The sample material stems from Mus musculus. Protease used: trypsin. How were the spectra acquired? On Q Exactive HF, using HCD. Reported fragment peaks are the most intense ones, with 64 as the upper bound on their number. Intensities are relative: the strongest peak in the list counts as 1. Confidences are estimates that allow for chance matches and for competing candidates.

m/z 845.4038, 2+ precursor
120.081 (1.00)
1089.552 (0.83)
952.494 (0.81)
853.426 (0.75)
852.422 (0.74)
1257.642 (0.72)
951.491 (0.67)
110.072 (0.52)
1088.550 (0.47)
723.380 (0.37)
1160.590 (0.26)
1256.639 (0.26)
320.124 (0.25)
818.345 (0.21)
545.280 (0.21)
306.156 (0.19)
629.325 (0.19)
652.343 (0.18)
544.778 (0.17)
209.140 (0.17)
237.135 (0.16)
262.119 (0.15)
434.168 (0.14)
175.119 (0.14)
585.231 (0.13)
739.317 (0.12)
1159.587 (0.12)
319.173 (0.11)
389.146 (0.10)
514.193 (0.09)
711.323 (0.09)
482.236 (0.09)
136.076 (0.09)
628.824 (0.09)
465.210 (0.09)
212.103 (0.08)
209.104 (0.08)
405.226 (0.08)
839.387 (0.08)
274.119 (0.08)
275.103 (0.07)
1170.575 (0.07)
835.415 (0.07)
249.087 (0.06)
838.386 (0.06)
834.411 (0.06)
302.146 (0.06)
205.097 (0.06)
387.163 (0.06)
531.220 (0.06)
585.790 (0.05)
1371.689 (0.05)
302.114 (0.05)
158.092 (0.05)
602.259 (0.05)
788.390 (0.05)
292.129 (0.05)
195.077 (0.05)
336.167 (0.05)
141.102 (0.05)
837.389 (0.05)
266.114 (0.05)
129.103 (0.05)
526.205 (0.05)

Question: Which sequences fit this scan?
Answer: DGFNPAHVEAGLYGSR, 0.99

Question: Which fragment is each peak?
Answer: 110.07 H immonium, 120.08 F immonium, 136.08 Y immonium, 158.09 y(1)-NH3, 175.12 y(1), 205.10 internal GF, 209.10 internal AH, 209.14 internal HV-CO, 212.10 internal NP, 237.14 internal HV, 262.12 internal FN, 292.13 a(3), 302.11 b(3)-H2O, 302.15 y(3)-NH3, 306.16 internal PAH, 319.17 y(3), 320.12 b(3), 405.23 internal PAHV, 434.17 b(4), 465.21 y(4)-NH3, 482.24 y(4), 514.19 b(5)-NH3, 531.22 b(5), 544.78 y(10)^2, 545.28 y(10)^2 isotope, 585.23 b(6)-NH3, 602.26 b(6), 628.82 y(12)^2, 652.34 y(6), 711.32 a(7), 723.38 y(7), 739.32 b(7), 834.41 y(8)-H2O, 835.42 y(8)-H2O isotope, 838.39 b(8), 852.42 y(8), 853.43 y(8) isotope, 951.49 y(9), 1088.55 y(10), 1159.59 y(11), 1256.64 y(12)

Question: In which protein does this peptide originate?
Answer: Selenium-binding protein 2 (Selenbp2, Q63836), residues 212 to 227; the same sequence is also encoded elsewhere (other genes: 1).

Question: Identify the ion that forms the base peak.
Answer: For m/z 120.081, the assignment is F immonium: the immonium ion of phenylalanine.

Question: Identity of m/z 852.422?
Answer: The peak at m/z 852.422 is assigned to y(8), which represents the last 8 residues (EAGLYGSR), charge 1+.

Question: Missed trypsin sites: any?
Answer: Count: 0.